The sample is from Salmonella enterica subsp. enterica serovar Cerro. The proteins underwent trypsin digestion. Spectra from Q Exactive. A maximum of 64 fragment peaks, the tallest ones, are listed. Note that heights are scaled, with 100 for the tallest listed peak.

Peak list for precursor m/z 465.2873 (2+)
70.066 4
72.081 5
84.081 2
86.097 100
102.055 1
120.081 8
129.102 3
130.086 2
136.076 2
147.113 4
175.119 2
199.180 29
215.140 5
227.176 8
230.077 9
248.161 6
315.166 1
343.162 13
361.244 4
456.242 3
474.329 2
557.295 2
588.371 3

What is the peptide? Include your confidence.
1. LLDNLLTK (prob. 0.99)

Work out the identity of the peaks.
m/z 147.113: y1 +K
m/z 248.161: y2 +T
m/z 361.244: y3 +L
m/z 474.329: y4 +L
m/z 588.371: y5 +N
m/z 227.176: b2 +LL
m/z 456.242: b4 +DN
m/z 129.102: y1-H2O
m/z 130.086: y1-NH3
m/z 199.180: a2
m/z 215.140: int LT
m/z 230.077: int DN
m/z 343.162: int LDN
m/z 84.081: imm. K-NH3
m/z 86.097: imm. L/I

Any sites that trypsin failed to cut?
No, none.